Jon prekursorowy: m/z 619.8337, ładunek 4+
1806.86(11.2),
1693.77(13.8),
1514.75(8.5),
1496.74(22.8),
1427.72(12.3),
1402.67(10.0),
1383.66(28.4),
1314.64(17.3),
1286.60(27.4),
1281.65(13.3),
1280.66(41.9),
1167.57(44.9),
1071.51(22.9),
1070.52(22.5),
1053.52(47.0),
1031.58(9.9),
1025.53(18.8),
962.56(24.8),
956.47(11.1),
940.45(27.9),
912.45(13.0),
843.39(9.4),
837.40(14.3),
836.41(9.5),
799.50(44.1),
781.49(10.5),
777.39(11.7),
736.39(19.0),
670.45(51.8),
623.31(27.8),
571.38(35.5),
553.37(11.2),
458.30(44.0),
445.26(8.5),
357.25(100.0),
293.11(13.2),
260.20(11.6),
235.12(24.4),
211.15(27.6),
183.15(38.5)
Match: LPPHPGHPGYINFSYEVLTPLK - almost certain, 99%
Modified residues: none; Share of listed intensity explained: 62%; Bonds covered: 12 of 21; Source protein: Amelogenin, X isoform (AMELX, Q99217); Location: 19-40; Organism: Homo sapiens; Neutral mass: 2475.306 Da; Residues the ladder does not order: L1-P2, P3-H4, P5-H7, P8-N12, L21-K22
Fragment matches: y3 357.25; y6 670.45; y7 799.50; y4 458.30; b12 1280.66; a2 183.15; y5 571.38; internal PPHPGH 623.31; b2 211.15; y8 962.56; internal PH 235.12; b14-H2O 1496.74; b7 736.39; internal YE 293.11; b13 1427.72; y2 260.20; y5-H2O 553.37; b16 1806.86; y7-H2O 781.49; y9-H2O 1031.58; b14 1514.75; b4 445.26

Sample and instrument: Species: Homo sapiens. Enamel etched with 1.5 M HCl (three 4-min or one 10-min incubation), dried, desalted on SDB-XC StageTips; nanoLC on 50 cm C18 column, Q Exactive Plus, data-dependent HCD MS/MS. Sample details: material: tooth enamel (archaeological remains). Which protease was used? None; the peptides were measured undigested.